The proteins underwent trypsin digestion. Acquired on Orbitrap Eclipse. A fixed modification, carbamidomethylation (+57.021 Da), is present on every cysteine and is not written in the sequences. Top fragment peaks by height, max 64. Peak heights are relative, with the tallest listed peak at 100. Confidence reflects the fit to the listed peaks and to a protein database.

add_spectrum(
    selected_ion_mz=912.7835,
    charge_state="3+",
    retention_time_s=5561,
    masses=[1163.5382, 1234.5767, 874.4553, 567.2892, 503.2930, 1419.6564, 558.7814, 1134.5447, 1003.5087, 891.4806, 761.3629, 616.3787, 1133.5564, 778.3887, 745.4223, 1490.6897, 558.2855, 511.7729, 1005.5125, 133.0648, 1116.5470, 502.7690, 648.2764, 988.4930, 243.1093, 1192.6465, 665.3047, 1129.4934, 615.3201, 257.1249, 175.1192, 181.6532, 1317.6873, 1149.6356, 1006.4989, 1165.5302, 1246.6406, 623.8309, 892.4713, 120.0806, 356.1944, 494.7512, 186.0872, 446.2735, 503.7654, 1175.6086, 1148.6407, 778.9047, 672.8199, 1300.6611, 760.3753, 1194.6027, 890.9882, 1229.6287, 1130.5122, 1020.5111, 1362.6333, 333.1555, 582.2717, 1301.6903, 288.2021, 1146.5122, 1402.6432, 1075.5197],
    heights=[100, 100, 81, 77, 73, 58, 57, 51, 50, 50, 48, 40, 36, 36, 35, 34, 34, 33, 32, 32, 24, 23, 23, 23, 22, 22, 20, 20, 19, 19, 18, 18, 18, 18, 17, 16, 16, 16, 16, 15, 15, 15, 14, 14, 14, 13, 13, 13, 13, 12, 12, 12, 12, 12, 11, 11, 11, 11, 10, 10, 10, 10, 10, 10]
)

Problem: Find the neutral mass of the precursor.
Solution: In daltons, 2735.329, from (m/z − 1.00728) × 3.

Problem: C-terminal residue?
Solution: Arginine [R].

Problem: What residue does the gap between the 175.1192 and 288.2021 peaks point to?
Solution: Peak-to-peak difference 113.0829; matches leucine or isoleucine (L/I), residue mass 113.0841.

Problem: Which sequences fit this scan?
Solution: {"QGAAEHALINQLAGQACEEELGGTLR": "99%"}

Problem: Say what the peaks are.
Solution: 175.1192 (y1), 288.2021 (y2), 446.2735 (y4), 503.2930 (y5), 616.3787 (y6), 745.4223 (y7), 874.4553 (y8), 1003.5087 (y9), 1163.5382 (y10), 582.2717 (y10 2+), 1234.5767 (y11), 1362.6333 (y12), 1419.6564 (y13), 1490.6897 (y14), 186.0872 (b2), 257.1249 (b3), 665.3047 (b7), 333.1555 (b7 2+), 778.3887 (b8), 1005.5125 (b10), 567.2892 (b11 2+), 623.8309 (b12 2+), 1317.6873 (b13), 1146.5122 (y10-NH3), 672.8199 (y12-H2O 2+), 1402.6432 (y13-NH3), 648.2764 (b7-NH3), 760.3753 (b8-H2O), 761.3629 (b8-NH3), 988.4930 (b10-NH3), 494.7512 (b10-NH3 2+), 1116.5470 (b11-NH3), 558.2855 (b11-H2O 2+), 558.7814 (b11-NH3 2+), 1229.6287 (b12-NH3), 615.3201 (b12-NH3 2+), 1300.6611 (b13-NH3), 778.9047 (b16-NH3 2+), 243.1093 (internal NQ), 356.1944 (internal INQ)

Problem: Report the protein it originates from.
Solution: Uncharacterized protein Rv1148c (Rv1148c, P9WM55), residues 50 to 75 (other genes whose proteins hold it: 1).